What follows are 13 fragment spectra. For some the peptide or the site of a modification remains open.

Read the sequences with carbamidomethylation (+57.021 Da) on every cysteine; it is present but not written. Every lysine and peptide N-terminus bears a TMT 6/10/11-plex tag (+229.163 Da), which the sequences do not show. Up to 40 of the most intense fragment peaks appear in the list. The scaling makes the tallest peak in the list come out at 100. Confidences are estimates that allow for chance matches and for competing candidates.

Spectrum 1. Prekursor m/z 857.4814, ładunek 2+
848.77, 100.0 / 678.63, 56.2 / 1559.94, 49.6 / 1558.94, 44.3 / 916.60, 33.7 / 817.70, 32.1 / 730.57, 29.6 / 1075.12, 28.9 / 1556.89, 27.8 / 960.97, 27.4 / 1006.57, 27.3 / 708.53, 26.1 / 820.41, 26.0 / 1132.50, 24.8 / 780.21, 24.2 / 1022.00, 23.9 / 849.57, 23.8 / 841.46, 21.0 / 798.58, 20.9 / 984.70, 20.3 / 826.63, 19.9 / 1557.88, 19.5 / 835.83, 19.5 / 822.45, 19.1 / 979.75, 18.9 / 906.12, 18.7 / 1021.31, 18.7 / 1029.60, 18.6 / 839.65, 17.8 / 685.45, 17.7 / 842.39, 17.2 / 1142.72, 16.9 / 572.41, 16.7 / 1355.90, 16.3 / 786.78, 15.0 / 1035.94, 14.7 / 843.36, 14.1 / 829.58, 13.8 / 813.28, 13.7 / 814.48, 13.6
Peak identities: 708.53 is y5+; 916.60 is y7+; 1029.60 is y8+; 1142.72 is y9+; 1355.90 is y11+; 678.63 is y11++; 572.41 is b3+; 685.45 is b4+; 798.58 is b5+; 1006.57 is b7+; 841.46 is y6-H2O+; 848.77 is precursor-H2O++
First choice: ENVLIGEGAGFK with a sodium ion in place of a proton (+21.982 Da); the site is not settled (40%) / anything else (60%)
Neutral mass: 1712.948 Da

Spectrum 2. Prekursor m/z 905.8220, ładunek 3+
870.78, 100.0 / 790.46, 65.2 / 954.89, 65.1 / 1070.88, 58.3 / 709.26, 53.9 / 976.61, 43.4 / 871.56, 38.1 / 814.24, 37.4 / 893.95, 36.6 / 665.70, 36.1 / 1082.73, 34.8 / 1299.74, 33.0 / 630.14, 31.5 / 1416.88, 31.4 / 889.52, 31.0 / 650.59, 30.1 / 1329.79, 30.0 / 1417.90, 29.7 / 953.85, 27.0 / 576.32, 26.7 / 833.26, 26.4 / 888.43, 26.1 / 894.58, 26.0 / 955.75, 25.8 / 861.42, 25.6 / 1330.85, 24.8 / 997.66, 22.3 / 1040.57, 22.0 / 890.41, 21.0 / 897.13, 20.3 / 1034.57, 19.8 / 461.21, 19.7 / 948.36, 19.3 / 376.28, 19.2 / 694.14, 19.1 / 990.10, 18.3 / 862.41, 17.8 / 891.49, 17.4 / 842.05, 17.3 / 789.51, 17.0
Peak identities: 461.21 is y4+; 576.32 is y5+; 790.46 is y7+; 889.52 is y8+; 976.61 is y9+; 1299.74 is y12+; 650.59 is y12++; 694.14 is y13++; 630.14 is b9++; 1329.79 is b10+; 1416.88 is b11+; 709.26 is b11++; 814.24 is b13++; 870.78 is b14++; 1070.88 is b18++; 954.89 is b16-H2O++; 890.41 is y8+ iso1; 1330.85 is b10+ iso1; 1417.90 is b11+ iso1
First choice: LNVTSTWNLASPLLSVN[Deamidated]VDGTQR (75%) / anything else (25%)
Neutral mass: 2714.444 Da

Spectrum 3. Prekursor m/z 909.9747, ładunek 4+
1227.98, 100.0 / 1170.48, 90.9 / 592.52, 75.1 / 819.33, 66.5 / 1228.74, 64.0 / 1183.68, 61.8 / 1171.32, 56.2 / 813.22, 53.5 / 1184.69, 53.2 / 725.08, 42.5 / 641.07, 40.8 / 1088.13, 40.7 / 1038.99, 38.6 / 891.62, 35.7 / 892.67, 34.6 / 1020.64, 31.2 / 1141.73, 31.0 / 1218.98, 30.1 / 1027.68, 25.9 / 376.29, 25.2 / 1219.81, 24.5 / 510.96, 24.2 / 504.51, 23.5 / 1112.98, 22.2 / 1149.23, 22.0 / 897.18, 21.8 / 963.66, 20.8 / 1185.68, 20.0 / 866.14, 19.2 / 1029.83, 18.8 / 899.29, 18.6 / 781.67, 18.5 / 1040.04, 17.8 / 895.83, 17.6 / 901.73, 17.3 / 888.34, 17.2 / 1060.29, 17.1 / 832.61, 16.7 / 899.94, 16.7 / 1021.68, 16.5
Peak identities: 376.29 is y1+; 504.51 is y2+; 1227.98 is y19++; 832.61 is b6+; 963.66 is b7+; 1020.64 is b8+; 510.96 is b8++; 1183.68 is b9+; 1021.68 is b8+ iso1; 1184.69 is b9+ iso1
First choice: FDGILGMGYPH[Oxidation]ISVNNVLPVFDNLM[Oxidation]QQK (20%) / FDGILGMGYP[Oxidation]HISVNNVLPVFDNLM[Oxidation]QQK (5%) / FDGILGMGYPHISVNNVLP[Oxidation]VFDNLM[Oxidation]QQK (5%) / anything else (70%)
Neutral mass: 3635.870 Da

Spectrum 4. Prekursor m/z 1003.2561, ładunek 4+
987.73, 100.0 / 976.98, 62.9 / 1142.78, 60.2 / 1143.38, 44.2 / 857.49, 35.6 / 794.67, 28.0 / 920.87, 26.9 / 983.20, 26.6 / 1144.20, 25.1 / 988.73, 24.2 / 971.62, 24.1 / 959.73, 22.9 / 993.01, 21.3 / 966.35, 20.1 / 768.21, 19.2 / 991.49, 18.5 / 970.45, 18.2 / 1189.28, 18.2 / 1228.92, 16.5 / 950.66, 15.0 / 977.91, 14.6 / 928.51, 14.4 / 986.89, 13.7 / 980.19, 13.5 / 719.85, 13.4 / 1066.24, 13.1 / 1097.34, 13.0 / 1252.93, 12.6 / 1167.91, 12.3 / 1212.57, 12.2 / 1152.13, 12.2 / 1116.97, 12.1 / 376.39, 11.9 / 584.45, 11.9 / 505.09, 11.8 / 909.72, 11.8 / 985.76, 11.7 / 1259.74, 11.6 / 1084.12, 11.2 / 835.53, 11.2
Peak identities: 376.39 is y1+; 584.45 is y3+; 928.51 is y6+; 835.53 is y12++; 1143.38 is y18++; 980.19 is b16++
First choice: FQSSAVM[Oxidation]ALQEASEAYLVGLFEDTNLCAIHAK and a sodium ion in place of a proton (+21.982 Da), position not fixed by the fragments (40%) / anything else (60%)
Neutral mass: 4008.995 Da

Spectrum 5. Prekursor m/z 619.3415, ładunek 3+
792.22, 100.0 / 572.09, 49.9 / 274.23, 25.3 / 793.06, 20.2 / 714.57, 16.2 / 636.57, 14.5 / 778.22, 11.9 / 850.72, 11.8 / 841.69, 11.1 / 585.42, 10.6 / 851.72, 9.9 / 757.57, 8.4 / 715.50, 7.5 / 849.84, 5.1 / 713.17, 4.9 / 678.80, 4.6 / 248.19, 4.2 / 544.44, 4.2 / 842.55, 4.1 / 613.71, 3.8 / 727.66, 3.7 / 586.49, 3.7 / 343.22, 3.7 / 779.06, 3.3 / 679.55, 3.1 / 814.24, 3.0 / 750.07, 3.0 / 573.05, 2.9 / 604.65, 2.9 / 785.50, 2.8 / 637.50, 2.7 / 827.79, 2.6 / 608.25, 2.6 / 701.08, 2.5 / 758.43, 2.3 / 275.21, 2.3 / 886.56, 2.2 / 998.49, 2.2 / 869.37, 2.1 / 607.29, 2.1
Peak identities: none
First choice: unidentified
Neutral mass: 1855.003 Da

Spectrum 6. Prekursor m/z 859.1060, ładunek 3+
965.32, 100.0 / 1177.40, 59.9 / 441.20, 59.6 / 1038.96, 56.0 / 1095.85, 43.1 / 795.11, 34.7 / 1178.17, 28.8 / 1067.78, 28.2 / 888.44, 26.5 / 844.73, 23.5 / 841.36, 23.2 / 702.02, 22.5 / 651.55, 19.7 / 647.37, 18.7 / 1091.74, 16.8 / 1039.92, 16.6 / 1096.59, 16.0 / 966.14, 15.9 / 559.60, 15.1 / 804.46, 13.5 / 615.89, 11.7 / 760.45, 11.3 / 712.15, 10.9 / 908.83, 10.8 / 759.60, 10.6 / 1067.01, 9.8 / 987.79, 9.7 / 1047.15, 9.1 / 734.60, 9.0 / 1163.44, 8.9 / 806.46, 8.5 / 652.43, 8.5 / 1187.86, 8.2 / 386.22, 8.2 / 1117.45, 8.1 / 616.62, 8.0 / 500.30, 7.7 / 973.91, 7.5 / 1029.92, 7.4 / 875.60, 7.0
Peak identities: 386.22 is y3+; 500.30 is y5+; 647.37 is y6+; 760.45 is y7+; 888.44 is y8+; 804.46 is b6+; 875.60 is b7+; 1117.45 is b9+; 651.55 is b11++; 702.02 is b12++; 759.60 is b13++; 795.11 is b14++; 844.73 is b15++; 908.83 is b16++; 965.32 is b17++; 1038.96 is b18++; 1067.01 is b19++; 1095.85 is b20++; 1177.40 is b21++; 1029.92 is b18-H2O++
First choice: AFAGDIANQLATDAVQIFGGYGF (90%)
Theoretical neutral mass: 2574.2957 Da; Neutral mass: 2574.296 Da

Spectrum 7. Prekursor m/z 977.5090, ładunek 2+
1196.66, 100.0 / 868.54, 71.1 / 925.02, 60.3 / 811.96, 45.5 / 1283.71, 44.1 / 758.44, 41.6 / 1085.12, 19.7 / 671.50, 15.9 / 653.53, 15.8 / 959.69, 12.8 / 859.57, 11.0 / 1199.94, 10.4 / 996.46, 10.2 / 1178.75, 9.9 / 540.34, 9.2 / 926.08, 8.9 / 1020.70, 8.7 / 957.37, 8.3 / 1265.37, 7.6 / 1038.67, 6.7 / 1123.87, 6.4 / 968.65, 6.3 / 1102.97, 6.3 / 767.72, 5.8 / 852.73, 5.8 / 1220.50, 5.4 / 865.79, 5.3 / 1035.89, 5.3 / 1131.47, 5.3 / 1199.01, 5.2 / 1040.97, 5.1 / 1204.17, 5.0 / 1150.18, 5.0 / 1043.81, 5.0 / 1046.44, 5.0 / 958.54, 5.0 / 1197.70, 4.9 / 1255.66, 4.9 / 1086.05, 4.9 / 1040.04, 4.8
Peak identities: 671.50 is y6+; 758.44 is y7+; 996.46 is b6+; 1196.66 is b8+; 1283.71 is b9+; 653.53 is y6-H2O+; 1178.75 is b8-H2O+; 1255.66 is a9+; 1197.70 is b8+ iso1
First choice: MLMEDFSLSPEIILS (90%)
Theoretical neutral mass: 1953.0042 Da; Neutral mass: 1953.003 Da

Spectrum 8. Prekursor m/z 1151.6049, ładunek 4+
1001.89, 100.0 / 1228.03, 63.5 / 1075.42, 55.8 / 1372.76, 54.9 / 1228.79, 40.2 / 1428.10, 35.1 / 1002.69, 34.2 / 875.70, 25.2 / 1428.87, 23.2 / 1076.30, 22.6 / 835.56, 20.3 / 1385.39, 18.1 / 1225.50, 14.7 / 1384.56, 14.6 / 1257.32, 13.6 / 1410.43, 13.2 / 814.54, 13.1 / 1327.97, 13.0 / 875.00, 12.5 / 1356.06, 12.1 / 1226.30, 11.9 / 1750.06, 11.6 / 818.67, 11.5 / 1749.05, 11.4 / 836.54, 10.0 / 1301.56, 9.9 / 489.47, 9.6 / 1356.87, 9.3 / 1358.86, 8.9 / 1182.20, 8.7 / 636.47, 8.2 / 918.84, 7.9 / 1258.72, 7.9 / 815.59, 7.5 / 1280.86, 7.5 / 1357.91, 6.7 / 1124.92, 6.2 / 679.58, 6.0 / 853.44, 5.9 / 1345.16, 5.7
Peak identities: 489.47 is y2+; 636.47 is y3+; 835.56 is y5+; 1001.89 is y15++; 1075.42 is y16++; 1124.92 is y17++; 1225.50 is y19++; 1356.06 is y22++; 1384.56 is y23++; 814.54 is b5+; 1258.72 is b9+; 679.58 is b10++; 918.84 is b14++; 1228.03 is b21++; 818.67 is b12++ or y5-NH3+; 875.00 is y13++ or b13++; 1301.56 is b22++ or y33+++; 1428.10 is y24++ or b24++; 1749.05 is y13+ or b13+; 815.59 is b5+ iso1; 836.54 is y5+ iso1
First choice: NPFLITDEVVDYISGGGFSNVFPRPPYQEEAVAQFLK via the M+1 peak (25%) / NPFLITDEVVDYISGGGFSN[Deamidated]VFPRPPYQEEAVAQFLK (20%) / NPFLITDEVVDYISGGGFSNVFPRPPYQ[Deamidated]EEAVAQFLK (20%) / NPFLITDEVVDYISGGGFSNVFPRPPYQEEAVAQ[Deamidated]FLK (10%) / anything else (25%)
Neutral mass: 4602.390 Da (M+1 peak)

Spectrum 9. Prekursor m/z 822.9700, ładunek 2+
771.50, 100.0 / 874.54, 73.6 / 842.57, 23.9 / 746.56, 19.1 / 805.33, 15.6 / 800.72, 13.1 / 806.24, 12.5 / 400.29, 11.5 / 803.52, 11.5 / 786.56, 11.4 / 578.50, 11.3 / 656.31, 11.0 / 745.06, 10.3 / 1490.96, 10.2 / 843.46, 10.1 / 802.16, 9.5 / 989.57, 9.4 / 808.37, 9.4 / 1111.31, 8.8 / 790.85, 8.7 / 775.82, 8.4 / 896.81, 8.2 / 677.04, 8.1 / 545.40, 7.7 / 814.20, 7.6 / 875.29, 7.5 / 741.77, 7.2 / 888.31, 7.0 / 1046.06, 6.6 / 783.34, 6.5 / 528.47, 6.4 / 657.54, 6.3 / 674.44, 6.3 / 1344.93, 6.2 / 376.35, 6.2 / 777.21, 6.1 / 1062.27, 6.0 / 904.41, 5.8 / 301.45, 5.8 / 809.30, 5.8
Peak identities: 376.35 is y1+; 578.50 is y3+; 746.56 is y5+; 874.54 is y7+; 989.57 is y8+; 1344.93 is y11+; 301.45 is b1+; 400.29 is b2+; 528.47 is b3+; 656.31 is b4+; 771.50 is b5+; 814.20 is precursor-H2O++
First choice: AVQQN[Deamidated]GAPATTK (90%) / AVQQN[Deamidated]AGPATTK (5%)
Theoretical neutral mass: 1643.9248 Da; Neutral mass: 1643.925 Da

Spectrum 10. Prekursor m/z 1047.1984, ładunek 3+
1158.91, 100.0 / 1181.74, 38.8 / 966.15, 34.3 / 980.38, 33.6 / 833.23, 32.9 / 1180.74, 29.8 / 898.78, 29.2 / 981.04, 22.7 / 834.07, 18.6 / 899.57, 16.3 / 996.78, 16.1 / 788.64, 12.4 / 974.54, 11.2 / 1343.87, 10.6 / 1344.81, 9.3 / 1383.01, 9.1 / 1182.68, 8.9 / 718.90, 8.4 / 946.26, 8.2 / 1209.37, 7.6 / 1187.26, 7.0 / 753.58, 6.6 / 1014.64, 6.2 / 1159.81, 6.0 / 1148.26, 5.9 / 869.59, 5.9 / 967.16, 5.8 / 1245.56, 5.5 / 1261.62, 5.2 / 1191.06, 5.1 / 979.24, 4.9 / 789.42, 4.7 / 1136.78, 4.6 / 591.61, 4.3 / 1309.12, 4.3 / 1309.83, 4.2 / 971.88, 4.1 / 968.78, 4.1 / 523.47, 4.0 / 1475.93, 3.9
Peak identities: none
First choice: unidentified
Neutral mass: 3138.573 Da

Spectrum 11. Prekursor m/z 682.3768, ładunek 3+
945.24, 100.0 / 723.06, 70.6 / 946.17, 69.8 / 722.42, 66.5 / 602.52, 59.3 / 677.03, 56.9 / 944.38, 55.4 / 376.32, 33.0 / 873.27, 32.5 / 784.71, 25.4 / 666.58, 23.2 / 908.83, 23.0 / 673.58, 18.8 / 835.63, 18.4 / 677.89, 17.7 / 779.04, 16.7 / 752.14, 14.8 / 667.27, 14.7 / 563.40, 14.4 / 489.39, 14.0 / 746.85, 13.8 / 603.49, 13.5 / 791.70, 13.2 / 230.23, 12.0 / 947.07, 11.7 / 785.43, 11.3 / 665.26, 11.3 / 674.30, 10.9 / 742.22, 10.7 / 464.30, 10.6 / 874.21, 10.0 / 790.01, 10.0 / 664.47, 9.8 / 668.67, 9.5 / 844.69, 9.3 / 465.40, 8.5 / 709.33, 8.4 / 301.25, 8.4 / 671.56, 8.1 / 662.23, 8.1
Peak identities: 376.32 is y1+; 489.39 is y2+; 602.52 is y3+; 666.58 is y10++; 742.22 is y11++; 791.70 is y12++; 873.27 is y13++; 301.25 is b1+; 464.30 is b2+; 563.40 is b3+; 785.43 is b5+; 665.26 is b10++; 722.42 is b11++; 779.04 is b12++; 835.63 is b13++; 603.49 is y3+ iso1
First choice: AYVEANQMLGDLIK and a sodium ion in place of a proton (+21.982 Da), position not fixed by the fragments (90%)
Neutral mass: 2044.109 Da

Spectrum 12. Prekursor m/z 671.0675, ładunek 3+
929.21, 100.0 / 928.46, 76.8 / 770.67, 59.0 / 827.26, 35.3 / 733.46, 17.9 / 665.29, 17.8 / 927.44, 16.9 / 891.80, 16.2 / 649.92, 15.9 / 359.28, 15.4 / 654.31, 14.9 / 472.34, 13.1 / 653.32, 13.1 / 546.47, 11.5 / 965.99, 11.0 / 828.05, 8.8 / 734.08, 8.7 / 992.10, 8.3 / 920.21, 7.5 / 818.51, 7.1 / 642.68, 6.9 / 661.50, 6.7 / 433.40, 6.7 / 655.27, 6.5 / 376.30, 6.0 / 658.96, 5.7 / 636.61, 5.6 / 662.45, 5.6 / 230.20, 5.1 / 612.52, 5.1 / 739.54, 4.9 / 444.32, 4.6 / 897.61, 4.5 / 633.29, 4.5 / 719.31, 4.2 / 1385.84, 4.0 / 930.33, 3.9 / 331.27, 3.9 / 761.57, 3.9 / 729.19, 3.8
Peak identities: 376.30 is y1+; 433.40 is y2+; 546.47 is y3+; 897.61 is y6+; 1385.84 is y10+; 770.67 is y12++; 827.26 is y13++; 359.28 is b1+; 472.34 is b2+; 739.54 is b5+; 733.46 is b11++; 761.57 is y12-H2O++; 331.27 is a1+; 444.32 is a2+; 665.29 is precursor-H2O+++
First choice: EIPGIYVLSLEIGK plus a sodium ion in place of a proton (+21.982 Da), site not determined (90%)
Neutral mass: 2010.181 Da

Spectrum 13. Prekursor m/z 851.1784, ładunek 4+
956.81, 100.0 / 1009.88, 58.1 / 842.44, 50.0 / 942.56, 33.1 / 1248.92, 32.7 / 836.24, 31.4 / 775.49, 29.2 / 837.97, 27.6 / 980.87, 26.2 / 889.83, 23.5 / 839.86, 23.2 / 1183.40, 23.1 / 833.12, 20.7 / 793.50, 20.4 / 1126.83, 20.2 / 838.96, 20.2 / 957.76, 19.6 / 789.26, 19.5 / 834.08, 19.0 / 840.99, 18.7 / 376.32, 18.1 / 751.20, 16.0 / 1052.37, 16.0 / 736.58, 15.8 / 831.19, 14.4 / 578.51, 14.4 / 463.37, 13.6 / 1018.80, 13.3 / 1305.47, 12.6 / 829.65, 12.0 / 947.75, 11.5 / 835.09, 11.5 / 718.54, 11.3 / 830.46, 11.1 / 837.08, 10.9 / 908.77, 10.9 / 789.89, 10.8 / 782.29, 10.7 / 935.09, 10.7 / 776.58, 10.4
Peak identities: 376.32 is y1+; 463.37 is y2+; 578.51 is y3+; 736.58 is y5+; 793.50 is y6+; 751.20 is b10++; 956.81 is b14++; 1126.83 is b18++; 1183.40 is b19++; 1248.92 is b20++; 1305.47 is b21++; 718.54 is y5-H2O+; 775.49 is y6-H2O+; 829.65 is y15-H2O++; 947.75 is b14-H2O++; 776.58 is y6-H2O+ iso1
First choice: N[Deamidated]IFSFYLNRDPEGQPGGELMLGGTDSK (45%) / NIFSFYLN[Deamidated]RDPEGQPGGELMLGGTDSK (30%) / NIFSFYLNRDPEGQ[Deamidated]PGGELMLGGTDSK (10%) / anything else (15%)
Neutral mass: 3400.684 Da

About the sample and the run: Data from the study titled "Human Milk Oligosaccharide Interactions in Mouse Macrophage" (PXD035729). Species: Mus musculus. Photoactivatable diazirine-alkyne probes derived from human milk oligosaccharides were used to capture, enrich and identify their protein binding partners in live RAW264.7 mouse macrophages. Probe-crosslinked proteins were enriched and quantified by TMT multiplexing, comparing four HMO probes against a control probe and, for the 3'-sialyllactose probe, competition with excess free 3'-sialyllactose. Digestion: trypsin. MS2 fragmentation method: CID. Fragment m/z values are accurate only to about 0.5.